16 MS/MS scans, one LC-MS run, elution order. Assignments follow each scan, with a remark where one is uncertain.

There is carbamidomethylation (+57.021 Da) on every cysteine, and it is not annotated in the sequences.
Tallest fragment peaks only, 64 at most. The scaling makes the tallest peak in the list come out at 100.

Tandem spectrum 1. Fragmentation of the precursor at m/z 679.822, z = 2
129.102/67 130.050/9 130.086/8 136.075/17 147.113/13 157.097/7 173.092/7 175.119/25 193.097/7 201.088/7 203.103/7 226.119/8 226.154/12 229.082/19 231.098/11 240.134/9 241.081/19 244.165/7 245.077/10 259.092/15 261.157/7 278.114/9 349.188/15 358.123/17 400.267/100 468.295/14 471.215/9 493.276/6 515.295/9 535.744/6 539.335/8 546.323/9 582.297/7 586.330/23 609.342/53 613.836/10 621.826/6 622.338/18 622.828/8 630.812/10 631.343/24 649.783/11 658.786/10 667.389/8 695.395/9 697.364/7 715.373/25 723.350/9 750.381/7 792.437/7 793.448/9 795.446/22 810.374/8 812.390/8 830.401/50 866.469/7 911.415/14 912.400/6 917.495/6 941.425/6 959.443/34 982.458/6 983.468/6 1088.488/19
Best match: VGGYATS[Phospho]PSSPKK
Assignment confidence: 40%
Other candidates: VGGYATSPSS[Phospho]PKK - 35%; VGGYATSPS[Phospho]SPKK - 20%
Species: Mus musculus
Peak annotations for the first candidate:
mz,ion
129.102,a_2
136.075,imm(Y)
911.415,y_8
147.113,y_1
546.323,y_5
130.086,y_1-NH3
810.374,y_7
157.097,b_2
983.468,y_9 13C
982.458,y_9

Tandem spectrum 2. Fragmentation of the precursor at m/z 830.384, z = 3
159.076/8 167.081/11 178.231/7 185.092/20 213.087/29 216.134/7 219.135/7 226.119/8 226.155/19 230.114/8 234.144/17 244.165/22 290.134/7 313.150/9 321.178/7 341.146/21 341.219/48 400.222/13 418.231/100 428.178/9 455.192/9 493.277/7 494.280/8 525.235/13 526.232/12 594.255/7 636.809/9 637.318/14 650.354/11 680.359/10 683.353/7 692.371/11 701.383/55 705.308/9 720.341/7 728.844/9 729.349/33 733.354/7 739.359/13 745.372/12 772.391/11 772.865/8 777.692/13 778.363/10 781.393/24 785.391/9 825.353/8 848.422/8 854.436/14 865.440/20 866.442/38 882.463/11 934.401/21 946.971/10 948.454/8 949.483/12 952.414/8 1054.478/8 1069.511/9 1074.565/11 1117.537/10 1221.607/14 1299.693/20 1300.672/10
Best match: ASPDQNASTHT[Phospho]PQSSAKPSVPSSK
Assignment confidence: 45%
Other candidates: ASPDQNAS[Phospho]THTPQSSAKPSVPSSK - 25%; ASPDQNAST[Phospho]HTPQSSAKPSVPSSK - 15%
Species: Mus musculus
Peak annotations for the first candidate:
mz,ion
418.231,y_4
701.383,y_7
341.146,int. PDQ
934.401,b_18-H2O²⁺
1299.693,y_13
234.144,y_2
854.436,y_17-H3PO4²⁺
777.692,y_22³⁺
400.222,y_4-H2O
650.354,y_13²⁺
1074.565,y_11
946.971,y_19-H3PO4²⁺
455.192,int. PDQN
313.150,int. PQS
428.178,int. SPDQ
159.076,b_2
494.280,y_10²⁺
321.178,y_3
216.134,y_2-H2O

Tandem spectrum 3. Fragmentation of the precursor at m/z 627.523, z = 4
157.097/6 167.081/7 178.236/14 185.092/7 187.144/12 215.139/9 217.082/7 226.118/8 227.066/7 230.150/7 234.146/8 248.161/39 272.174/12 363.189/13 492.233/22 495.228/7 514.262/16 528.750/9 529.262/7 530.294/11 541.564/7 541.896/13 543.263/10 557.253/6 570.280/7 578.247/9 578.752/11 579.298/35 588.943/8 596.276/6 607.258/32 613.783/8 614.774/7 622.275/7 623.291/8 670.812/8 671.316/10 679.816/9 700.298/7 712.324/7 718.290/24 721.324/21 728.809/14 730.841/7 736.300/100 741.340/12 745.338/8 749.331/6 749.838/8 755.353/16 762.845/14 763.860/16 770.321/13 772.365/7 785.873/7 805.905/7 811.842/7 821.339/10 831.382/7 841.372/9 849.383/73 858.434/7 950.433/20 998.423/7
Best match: KNDGVKESS[Phospho]ESTNTTIEDEDTK
Assignment confidence: 70%
Other candidates: KNDGVKESSES[Phospho]TNTTIEDEDTK - 15%; KNDGVKES[Phospho]SESTNTTIEDEDTK - 10%; KNDGVKESSEST[Phospho]NTTIEDEDTK - 5%
Species: Mus musculus
Peak annotations for the first candidate:
mz,ion
736.300,y_6
849.383,y_7
248.161,y_2
607.258,y_5
718.290,y_6-H2O
492.233,y_4
950.433,y_8
514.262,b_5
728.809,b_13²⁺
770.321,b_14-H2O²⁺
363.189,y_3
187.144,int. TI-CO
821.339,b_15-NH3²⁺
679.816,b_13-H3PO4²⁺
215.139,int. TI
528.750,b_10-H3PO4²⁺
226.118,b_2-NH3
858.434,b_8
230.150,y_2-H2O
831.382,y_7-H2O
217.082,int. ES
157.097,int. GV

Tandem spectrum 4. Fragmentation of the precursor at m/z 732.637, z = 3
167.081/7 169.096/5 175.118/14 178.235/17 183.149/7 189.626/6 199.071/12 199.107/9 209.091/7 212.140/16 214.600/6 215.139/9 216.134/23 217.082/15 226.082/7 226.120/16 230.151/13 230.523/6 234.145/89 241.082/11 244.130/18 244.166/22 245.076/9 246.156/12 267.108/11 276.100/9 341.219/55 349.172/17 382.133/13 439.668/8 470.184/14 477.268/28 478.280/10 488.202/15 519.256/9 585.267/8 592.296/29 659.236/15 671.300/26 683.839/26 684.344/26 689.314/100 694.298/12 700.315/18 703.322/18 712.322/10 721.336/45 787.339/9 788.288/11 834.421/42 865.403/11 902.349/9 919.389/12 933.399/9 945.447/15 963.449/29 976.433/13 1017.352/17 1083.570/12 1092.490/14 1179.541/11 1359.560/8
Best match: KTS[Phospho]FDENDSEELEDKDSK
Assignment confidence: 85%
Other candidates: KT[Phospho]SFDENDSEELEDKDSK - 15%
Modifications: phosphorylation on S3; Explained intensity: 47%; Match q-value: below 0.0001; Species: Mus musculus; Order taken from the database: K1-T2, S3-D5, N7-D8, S17-K18
Peak annotations for the first candidate:
mz,ion
234.145,y_2
721.336,y_6
834.421,y_7
963.449,y_8
592.296,y_5
477.268,y_4
216.134,y_2-H2O
244.130,int. DK
703.322,y_6-H2O
349.172,y_3
1017.352,b_8
212.140,b_2-H2O
488.202,int. EDKD
659.236,b_5
217.082,int. SE
945.447,y_8-H2O
1092.490,y_9
230.151,b_2
199.071,int. SE-H2O
919.389,b_8-H3PO4
1179.541,y_10
788.288,b_6
245.076,int. DE

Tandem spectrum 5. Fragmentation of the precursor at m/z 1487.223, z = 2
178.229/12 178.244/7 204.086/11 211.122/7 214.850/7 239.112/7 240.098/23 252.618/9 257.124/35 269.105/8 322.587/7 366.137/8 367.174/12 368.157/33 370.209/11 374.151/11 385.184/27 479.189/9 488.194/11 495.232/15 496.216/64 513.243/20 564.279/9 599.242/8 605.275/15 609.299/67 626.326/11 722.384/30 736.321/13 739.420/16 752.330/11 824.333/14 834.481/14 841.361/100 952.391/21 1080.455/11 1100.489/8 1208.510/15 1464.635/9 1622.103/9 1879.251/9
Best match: QQQQLLIQQQQQQQQQQPQQNHMS
Assignment confidence: 90%
Modifications: none; Explained intensity: 80%; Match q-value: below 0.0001; Species: Mus musculus; Order taken from the database: I7-Q17, P18-Q20, H22-S24
Peak annotations:
mz,ion
841.361,y_7
609.299,b_5-NH3
496.216,b_4-NH3
257.124,b_2
368.157,b_3-NH3
722.384,b_6-NH3
385.184,b_3
240.098,b_2-NH3
952.391,y_8-NH3
513.243,b_4
739.420,b_6
495.232,b_4-H2O
1208.510,y_10-NH3
824.333,y_7-NH3
834.481,b_7-H2O
736.321,int. PQQNHM
367.174,b_3-H2O
488.194,y_4
626.326,b_5
374.151,y_3
1080.455,y_9-NH3
370.209,int. QQL
1464.635,y_12-NH3
269.105,int. HM
239.112,b_2-H2O

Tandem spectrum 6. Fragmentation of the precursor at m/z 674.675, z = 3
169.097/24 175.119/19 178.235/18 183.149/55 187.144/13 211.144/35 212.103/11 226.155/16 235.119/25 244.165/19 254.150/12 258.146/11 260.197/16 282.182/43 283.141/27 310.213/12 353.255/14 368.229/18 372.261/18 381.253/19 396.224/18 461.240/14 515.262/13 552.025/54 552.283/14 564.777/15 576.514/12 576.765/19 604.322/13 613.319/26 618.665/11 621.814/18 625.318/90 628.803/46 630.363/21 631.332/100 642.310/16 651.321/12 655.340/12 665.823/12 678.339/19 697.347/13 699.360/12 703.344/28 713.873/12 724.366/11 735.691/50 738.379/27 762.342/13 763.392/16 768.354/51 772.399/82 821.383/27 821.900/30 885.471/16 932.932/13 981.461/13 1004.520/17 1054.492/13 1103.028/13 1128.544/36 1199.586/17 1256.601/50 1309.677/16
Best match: APLVPHSGS[Phospho]IEKAEIHEK
Assignment confidence: 55%
Other candidates: APLVPHS[Phospho]GSIEKAEIHEK - 35%
Peak annotations for the first candidate:
mz,ion
772.399,y_14-H3PO4²⁺
282.182,b_3
821.383,y_14²⁺
169.097,b_2
381.253,b_4
1309.677,y_12-H3PO4
353.255,a_4
655.340,y_5
258.146,y_2-H2O

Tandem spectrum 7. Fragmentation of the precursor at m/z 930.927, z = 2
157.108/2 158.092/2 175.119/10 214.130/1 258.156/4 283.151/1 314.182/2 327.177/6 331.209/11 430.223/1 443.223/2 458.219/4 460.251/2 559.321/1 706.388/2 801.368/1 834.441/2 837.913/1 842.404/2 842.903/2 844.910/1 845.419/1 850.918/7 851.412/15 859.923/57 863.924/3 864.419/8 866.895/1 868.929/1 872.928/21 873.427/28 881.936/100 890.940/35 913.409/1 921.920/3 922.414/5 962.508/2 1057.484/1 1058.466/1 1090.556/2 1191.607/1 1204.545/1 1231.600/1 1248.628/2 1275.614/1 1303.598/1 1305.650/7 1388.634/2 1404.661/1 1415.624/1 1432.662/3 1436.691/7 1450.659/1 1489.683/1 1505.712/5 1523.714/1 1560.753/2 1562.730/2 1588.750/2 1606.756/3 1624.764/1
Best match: RTS[Phospho]MGGTQQQFVEGVR
Assignment confidence: 95%
Modifications: phosphorylation on S3; Explained intensity: 49%; Species: Mus musculus; Order taken from the database: R1-T2, G14-V15
Peak annotations:
mz,ion
881.936,p-H3PO4²⁺
331.209,y_3
175.119,y_1
1436.691,y_13
1305.650,y_12
327.177,b_3-H3PO4
922.414,p-NH3²⁺
1505.712,y_14-H3PO4
458.219,b_4-H3PO4
258.156,b_2
1432.662,b_13-H3PO4
921.920,p-H2O²⁺
1606.756,y_15-H3PO4
1248.628,y_11
314.182,y_3-NH3
1090.556,y_9
706.388,y_6
834.441,y_7
158.092,y_1-NH3
460.251,y_4
443.223,y_4-NH3
962.508,y_8
1588.750,b_15-H3PO4
157.108,y_1-H2O
1191.607,y_10
1057.484,b_10-H3PO4
559.321,y_5
801.368,b_8-H3PO4
1204.545,b_11-H3PO4
1489.683,b_14-H3PO4
1231.600,y_11-NH3

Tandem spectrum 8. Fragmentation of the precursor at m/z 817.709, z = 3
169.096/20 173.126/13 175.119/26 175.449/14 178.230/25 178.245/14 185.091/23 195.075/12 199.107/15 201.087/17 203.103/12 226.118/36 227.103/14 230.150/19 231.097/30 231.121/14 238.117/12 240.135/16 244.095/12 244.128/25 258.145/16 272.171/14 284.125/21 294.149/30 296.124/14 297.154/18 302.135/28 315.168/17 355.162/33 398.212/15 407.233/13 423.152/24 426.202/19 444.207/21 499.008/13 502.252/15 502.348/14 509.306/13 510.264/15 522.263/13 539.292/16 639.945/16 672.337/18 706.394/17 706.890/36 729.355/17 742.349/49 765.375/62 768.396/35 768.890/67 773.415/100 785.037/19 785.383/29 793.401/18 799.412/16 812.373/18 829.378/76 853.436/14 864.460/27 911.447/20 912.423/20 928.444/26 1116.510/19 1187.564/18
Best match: AATEALGEKS[Phospho]PEGTTVSGYDIM[Oxidation]K
Assignment confidence: 85%
Modifications: phosphorylation on S10 and oxidation on M22; Explained intensity: 40%; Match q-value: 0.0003; Species: Mus musculus; Order taken from the database: A1-T3, E4-A5, L6-E12, G13-T15, G18-Y19, M22-K23
Peak annotations:
mz,ion
829.378,y_7
765.375,y_7-CH4SO
742.349,y_6
226.118,b_3-H2O
355.162,b_4-H2O
294.149,y_2
302.135,int. ATE
928.444,y_8
244.128,b_3
423.152,int. SGYD
444.207,b_5
284.125,int. PEG
426.202,b_5-H2O
230.150,y_2-CH4SO
785.037,p-H3PO4³⁺
1187.564,y_11
297.154,int. GEK-H2O
315.168,int. GEK
539.292,b_6-H2O
853.436,b_9-H2O
522.263,y_4
407.233,y_3

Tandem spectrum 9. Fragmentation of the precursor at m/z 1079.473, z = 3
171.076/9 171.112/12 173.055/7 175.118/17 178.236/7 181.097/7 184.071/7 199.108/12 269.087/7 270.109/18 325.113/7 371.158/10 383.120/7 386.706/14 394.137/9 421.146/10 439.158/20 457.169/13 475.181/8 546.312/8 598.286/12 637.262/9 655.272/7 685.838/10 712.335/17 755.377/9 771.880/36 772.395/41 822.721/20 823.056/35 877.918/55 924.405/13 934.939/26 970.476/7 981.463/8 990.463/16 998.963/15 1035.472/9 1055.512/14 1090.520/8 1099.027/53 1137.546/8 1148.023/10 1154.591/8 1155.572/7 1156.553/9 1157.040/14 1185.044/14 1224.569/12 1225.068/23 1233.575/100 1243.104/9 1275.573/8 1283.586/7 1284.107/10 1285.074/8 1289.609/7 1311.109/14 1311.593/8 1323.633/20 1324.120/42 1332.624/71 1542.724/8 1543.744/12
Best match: GDGGSTPTPGDSLQNPDTASEALS[Phospho]EPESQRR
Assignment confidence: 50%
Other candidates: GDGGSTPTPGDSLQNPDTAS[Phospho]EALSEPESQRR - 40%; GDGGSTPTPGDSLQNPDT[Phospho]ASEALSEPESQRR - 10%
Species: Mus musculus
Peak annotations for the first candidate:
mz,ion
1233.575,y_23-H3PO4²⁺
1332.624,y_25-H3PO4²⁺
877.918,y_16-H3PO4²⁺
1099.027,y_20-H3PO4²⁺
772.395,y_6
771.880,y_14-H3PO4²⁺
934.939,y_17-H3PO4²⁺
270.109,int. PGD
175.118,y_1
998.963,y_18-H3PO4²⁺
386.706,y_6²⁺
1055.512,y_19-H3PO4²⁺
1185.044,y_22-H3PO4²⁺
457.169,b_6-H2O
171.112,int. TP-CO
598.286,int. PGDSLQ
199.108,int. TP
1284.107,y_24-H3PO4²⁺
1148.023,y_20²⁺
371.158,int. TPGD
685.838,y_12-H3PO4²⁺
755.377,y_6-NH3
1156.553,y_21-H3PO4²⁺
546.312,y_4
1542.724,y_14-H3PO4
475.181,b_6
1154.591,y_10-H3PO4
181.097,int. TP-H2O
269.087,b_4-H2O
173.055,b_2
655.272,b_8-H2O
970.476,y_8-H3PO4

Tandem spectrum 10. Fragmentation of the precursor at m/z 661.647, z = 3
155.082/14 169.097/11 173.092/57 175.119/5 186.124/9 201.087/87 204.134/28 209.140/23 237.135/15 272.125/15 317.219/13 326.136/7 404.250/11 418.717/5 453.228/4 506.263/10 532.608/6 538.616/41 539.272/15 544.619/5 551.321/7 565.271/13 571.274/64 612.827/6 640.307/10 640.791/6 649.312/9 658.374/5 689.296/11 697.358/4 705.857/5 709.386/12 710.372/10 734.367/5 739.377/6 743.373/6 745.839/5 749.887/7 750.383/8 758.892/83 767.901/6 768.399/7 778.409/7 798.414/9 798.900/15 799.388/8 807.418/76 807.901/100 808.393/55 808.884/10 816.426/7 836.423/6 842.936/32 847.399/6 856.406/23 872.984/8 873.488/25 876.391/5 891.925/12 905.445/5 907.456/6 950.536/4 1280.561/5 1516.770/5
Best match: AEAPPLQREDS[Phospho]GTFSLGK
Assignment confidence: 95%
Modifications: phosphorylation on S11; Explained intensity: 53%; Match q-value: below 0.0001; Species: Mus musculus; Order taken from the database: A1-E2, P4-D10, G12-T13, G17-K18
Peak annotations:
mz,ion
201.087,b_2
758.892,y_14-H3PO4²⁺
807.418,y_15-H3PO4²⁺
571.274,y_15³⁺
173.092,a_2
842.936,y_16-H3PO4²⁺
204.134,y_2
856.406,y_15²⁺
272.125,b_3
317.219,y_3
709.386,y_7
891.925,y_16²⁺
404.250,y_4
169.097,int. AP
710.372,y_13-H3PO4²⁺
186.124,y_2-H2O
778.409,y_8-H3PO4
551.321,y_5
739.377,int. PLQRED
907.456,y_17-H3PO4²⁺
847.399,y_15-H2O²⁺
876.391,y_8
1516.770,y_14-H3PO4

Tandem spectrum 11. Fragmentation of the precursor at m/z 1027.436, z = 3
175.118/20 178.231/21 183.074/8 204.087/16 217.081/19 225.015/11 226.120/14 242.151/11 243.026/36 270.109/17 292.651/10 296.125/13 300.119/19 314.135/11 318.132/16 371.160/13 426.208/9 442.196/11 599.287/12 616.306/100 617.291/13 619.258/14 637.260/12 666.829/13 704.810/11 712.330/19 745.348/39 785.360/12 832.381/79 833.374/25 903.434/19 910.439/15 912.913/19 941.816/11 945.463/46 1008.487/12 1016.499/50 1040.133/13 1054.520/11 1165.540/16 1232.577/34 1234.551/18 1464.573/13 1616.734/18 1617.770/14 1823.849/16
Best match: GDGGST[Phospho]PTPGDSLQNPDTASEALSEPESQR
Assignment confidence: 40%
Other candidates: GDGGSTPT[Phospho]PGDSLQNPDTASEALSEPESQR - 25%; GDGGS[Phospho]TPTPGDSLQNPDTASEALSEPESQR - 15%; GDGGSTPTPGDS[Phospho]LQNPDTASEALSEPESQR - 5%
Species: Mus musculus
Peak annotations for the first candidate:
mz,ion
616.306,y_5
832.381,y_7
1016.499,y_9
945.463,y_8
745.348,y_6
1232.577,y_11
175.118,y_1
217.081,int. DT
1616.734,y_15
270.109,int. PGD
1464.573,b_15
296.125,int. PDT-H2O
371.160,int. TPGD
599.287,y_5-NH3
314.135,int. PDT
442.196,int. PESQ
242.151,int. LQ

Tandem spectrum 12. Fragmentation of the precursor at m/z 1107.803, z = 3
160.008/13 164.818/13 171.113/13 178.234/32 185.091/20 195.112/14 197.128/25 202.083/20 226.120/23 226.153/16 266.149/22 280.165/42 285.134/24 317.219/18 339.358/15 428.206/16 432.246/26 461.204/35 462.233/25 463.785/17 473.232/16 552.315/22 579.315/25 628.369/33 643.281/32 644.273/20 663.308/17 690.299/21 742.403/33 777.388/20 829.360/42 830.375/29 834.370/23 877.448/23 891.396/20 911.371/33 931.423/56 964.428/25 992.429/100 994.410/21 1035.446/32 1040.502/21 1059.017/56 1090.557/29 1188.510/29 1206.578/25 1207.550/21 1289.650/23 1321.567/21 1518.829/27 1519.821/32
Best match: HFTEQWYPVT[Phospho]LPTGSGGSGGM[Oxidation]GSGGGGGSGGGSGGK
Assignment confidence: 35%
Other candidates: HFTEQWYPVTLPTGSGGS[Phospho]GGM[Oxidation]GSGGGGGSGGGSGGK - 20%; HFTEQWYPVTLPTGS[Phospho]GGSGGM[Oxidation]GSGGGGGSGGGSGGK - 20%; HFTEQWYPVTLPT[Phospho]GSGGSGGM[Oxidation]GSGGGGGSGGGSGGK - 15%
Species: Mus musculus
Peak annotations for the first candidate:
mz,ion
992.429,b_7
829.360,b_6
911.371,y_25-H2O²⁺
1035.446,y_15
643.281,b_5
964.428,a_7
462.233,y_6
285.134,b_2
834.370,y_12
202.083,int. GSG
891.396,y_13
663.308,y_9

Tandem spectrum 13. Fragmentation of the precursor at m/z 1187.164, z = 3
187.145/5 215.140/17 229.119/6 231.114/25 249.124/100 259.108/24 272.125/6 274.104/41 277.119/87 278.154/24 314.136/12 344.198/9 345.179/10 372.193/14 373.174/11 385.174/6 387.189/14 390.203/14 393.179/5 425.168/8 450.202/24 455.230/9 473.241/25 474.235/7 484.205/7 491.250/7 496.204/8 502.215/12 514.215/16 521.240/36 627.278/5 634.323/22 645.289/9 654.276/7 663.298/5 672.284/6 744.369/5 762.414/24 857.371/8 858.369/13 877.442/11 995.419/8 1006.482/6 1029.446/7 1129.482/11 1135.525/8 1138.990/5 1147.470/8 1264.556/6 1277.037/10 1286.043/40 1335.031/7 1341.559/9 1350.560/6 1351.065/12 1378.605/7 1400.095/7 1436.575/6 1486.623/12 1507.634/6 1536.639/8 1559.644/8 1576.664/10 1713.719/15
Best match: EFITGDVEPTDAESAWHS[Phospho]ENEEEDKLAGDMK
Assignment confidence: 98%
Modifications: phosphorylation on S18; Explained intensity: 79%; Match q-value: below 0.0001; Species: Mus musculus; Order taken from the database: E1-F2, G5-D6, V7-E8, P9-S18, M30-K31
Peak annotations:
mz,ion
249.124,a_2
277.119,b_2
274.104,int. TGD
1286.043,y_23-H3PO4²⁺
521.240,y_5
473.241,b_4-H2O
278.154,y_2
259.108,b_2-H2O
762.414,y_7
450.202,y_4
634.323,y_6
215.140,int. IT
514.215,int. PTDAE
1713.719,y_15-H3PO4
372.193,b_3-H2O
387.189,int. ITGD
390.203,b_3
502.215,int. EEDK
314.136,int. PTD
1351.065,b_24-H3PO4²⁺ 13C
1129.482,y_20-H3PO4²⁺
877.442,y_8
1576.664,y_14-H3PO4
645.289,b_6-H2O
857.371,y_15-H3PO4²⁺
1536.639,y_28-H3PO4²⁺
1135.525,y_10
1029.446,y_18-H3PO4²⁺
1378.605,y_12
1335.031,y_23²⁺
1400.095,y_25-H3PO4²⁺
491.250,b_4
1350.560,b_24-H3PO4²⁺
1006.482,y_9
1264.556,y_11
229.119,int. VE
272.125,int. GDV
1507.634,y_13
744.369,b_7-H2O
393.179,y_3
187.145,int. IT-CO
663.298,b_6

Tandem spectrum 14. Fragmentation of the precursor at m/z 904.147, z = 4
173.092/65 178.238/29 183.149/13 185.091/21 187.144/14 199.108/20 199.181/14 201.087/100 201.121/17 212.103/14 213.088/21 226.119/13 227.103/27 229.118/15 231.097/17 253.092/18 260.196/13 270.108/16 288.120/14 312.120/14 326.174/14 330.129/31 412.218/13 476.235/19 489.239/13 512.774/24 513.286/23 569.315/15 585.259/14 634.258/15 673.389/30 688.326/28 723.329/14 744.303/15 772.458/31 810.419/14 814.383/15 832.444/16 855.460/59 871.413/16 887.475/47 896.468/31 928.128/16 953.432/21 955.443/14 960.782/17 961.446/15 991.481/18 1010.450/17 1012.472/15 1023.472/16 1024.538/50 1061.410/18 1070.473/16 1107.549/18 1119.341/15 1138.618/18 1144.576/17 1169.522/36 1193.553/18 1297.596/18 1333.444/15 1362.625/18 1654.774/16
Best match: AEETGMS[Phospho]SEDDGLPRS[Phospho]PPEMSLLHDVGPGTTIK
Assignment confidence: 35%
Other candidates: AEETGMSS[Phospho]EDDGLPRS[Phospho]PPEMSLLHDVGPGTTIK - 25%; AEET[Phospho]GMSSEDDGLPRS[Phospho]PPEMSLLHDVGPGTTIK - 10%; AEETGMS[Phospho]S[Phospho]EDDGLPRSPPEMSLLHDVGPGTTIK - 10%
Peak annotations for the first candidate:
mz,ion
201.087,b_2
173.092,a_2
1024.538,y_10
887.475,y_9
772.458,y_8
330.129,b_3
896.468,y_17²⁺
673.389,y_7
512.774,y_10²⁺
1297.596,y_24-H2O²⁺
1362.625,y_25-NH3²⁺
270.108,int. ETG-H2O
871.413,y_24³⁺
744.303,int. PRS[Phospho]PPE
569.315,y_11²⁺
288.120,int. ETG
312.120,b_3-H2O
212.103,int. GPG
260.196,y_2

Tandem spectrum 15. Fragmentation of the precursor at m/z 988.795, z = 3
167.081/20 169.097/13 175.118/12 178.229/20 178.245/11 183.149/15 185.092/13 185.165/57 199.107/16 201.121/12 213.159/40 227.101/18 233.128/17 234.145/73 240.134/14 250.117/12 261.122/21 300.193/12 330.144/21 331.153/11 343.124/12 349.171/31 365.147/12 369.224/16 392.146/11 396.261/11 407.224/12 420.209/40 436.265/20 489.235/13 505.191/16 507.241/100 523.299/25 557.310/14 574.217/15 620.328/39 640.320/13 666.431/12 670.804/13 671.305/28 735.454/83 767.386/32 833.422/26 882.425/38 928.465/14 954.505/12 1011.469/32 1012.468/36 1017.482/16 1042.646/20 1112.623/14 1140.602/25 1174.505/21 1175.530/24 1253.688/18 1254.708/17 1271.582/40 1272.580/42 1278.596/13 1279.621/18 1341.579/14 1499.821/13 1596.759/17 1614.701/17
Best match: VLSPLRS[Phospho]PPLLGSES[Phospho]PYEDFLSADSK
Assignment confidence: 90%
Other candidates: VLSPLRS[Phospho]PPLLGS[Phospho]ESPYEDFLSADSK - 5%
Modifications: phosphorylation on S7 and phosphorylation on S15; Explained intensity: 66%; Species: Mus musculus; Order taken from the database: V1-L2, P4-R6, P8-L10, G12-S15, S25-K26
Peak annotations for the first candidate:
mz,ion
507.241,y_5
735.454,b_7-H3PO4
234.145,y_2
185.165,a_2
1272.580,y_11 13C
213.159,b_2
1271.582,y_11
420.209,y_4
620.328,y_6
882.425,y_8
1012.468,y_9 13C
1011.469,y_9
767.386,y_7
349.171,y_3
833.422,b_7
1140.602,b_10
1174.505,y_10
261.122,int. PY
167.081,int. SP-H2O
1042.646,b_10-H3PO4
1253.688,b_11
233.128,int. PY-CO
505.191,int. PYED
1017.482,y_19-H3PO4²⁺
928.465,b_17-H3PO4²⁺
1112.623,a_10
489.235,y_5-H2O
670.804,y_12-H3PO4²⁺
185.092,int. SP
666.431,b_6
300.193,b_3
392.146,int. EDF

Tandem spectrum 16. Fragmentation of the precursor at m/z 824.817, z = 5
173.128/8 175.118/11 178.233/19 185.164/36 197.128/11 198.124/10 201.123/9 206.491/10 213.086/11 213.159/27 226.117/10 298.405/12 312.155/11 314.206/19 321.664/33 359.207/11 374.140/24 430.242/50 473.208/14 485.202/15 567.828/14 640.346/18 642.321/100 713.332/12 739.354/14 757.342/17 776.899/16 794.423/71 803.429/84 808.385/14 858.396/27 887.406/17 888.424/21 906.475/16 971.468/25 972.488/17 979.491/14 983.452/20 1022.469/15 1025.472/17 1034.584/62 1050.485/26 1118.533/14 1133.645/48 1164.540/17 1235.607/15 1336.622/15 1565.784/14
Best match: VLTPTQVMNRPSSISWDGLDPGKLYT[Phospho]LVLTDPDAPSR
Assignment confidence: 15%
Other candidates: VLTPTQVMNRPSSISWDGLDPGKLY[Phospho]TLVLTDPDAPSR - 15%; VLTPTQVMNRPSSIS[Phospho]WDGLDPGKLYTLVLTDPDAPSR - 15%; VLTPTQVMNRPSS[Phospho]ISWDGLDPGKLYTLVLTDPDAPSR - 15%
Peak annotations for the first candidate:
mz,ion
642.321,y_6
430.242,y_4
185.164,a_2
321.664,y_6²⁺
213.159,b_2
858.396,y_8
971.468,y_9
314.206,b_3
757.342,y_7
359.207,y_3
175.118,y_1

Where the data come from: Sampled organism(s): Mus musculus. Experimental condition: strain: C57; material: sensorimotor cortex homogenate; treatment: alpha-synuclein preformed fibrils; time: 3 months post-injection; extract: phosphopeptide enrichment (PolyMAC). Digestion protease: trypsin. Instrument: Orbitrap Fusion Lumos (fragmentation by HCD).